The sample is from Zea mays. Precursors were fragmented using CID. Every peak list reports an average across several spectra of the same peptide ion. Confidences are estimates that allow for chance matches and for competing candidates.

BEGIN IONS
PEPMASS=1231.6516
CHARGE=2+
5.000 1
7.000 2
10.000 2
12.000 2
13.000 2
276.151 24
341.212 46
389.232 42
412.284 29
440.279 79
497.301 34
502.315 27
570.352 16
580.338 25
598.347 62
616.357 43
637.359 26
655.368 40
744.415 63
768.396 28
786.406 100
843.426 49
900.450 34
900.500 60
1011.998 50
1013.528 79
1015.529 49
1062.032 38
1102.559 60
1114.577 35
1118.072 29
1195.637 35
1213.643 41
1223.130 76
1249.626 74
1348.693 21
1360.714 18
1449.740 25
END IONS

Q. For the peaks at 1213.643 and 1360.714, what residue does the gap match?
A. Gap 147.071: phenylalanine (F), residue mass 147.068.

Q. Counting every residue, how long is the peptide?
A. The peptide has 25 residues.

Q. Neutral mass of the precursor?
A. M = (m/z − 1.00728) × 2 = 2461.289 Da.

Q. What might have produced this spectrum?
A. AGVLVGTGMGGLTVFSDGVQNLIEK
Confidence in the match: 99%
Lower-ranked matches: -

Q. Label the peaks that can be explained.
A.
- 276.15: y2
- 341.21: b4
- 389.23: y3
- 412.28: a5
- 440.28: b5
- 497.30: b6
- 502.32: y4
- 570.35: a7
- 580.34: b7-H2O
- 598.35: b7
- 616.36: y5
- 637.36: b8-H2O
- 655.37: b8
- 744.42: y6
- 768.40: b9-H2O
- 786.41: b9
- 843.43: b10
- 900.45: b11
- 900.50: y8
- 1012.00: y20 2+
- 1013.53: b12
- 1015.53: y9
- 1102.56: y10
- 1114.58: b13
- 1118.07: y22 2+
- 1195.64: b14-H2O
- 1213.64: b14
- 1223.13: prec-NH3 2+
- 1249.63: y11
- 1348.69: y12
- 1360.71: b15
- 1449.74: y13

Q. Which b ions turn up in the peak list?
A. b4, b5, b6, b7, b8, b9, b10, b11, b12, b13, b14 and b15.

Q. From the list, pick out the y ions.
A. y2, y3, y4, y5, y6, y8, y9, y10, y11, y12, y13, y20 and y22.

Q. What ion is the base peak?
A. m/z 786.406: b9, the first 9 residues (AGVLVGTGM), charge 1+.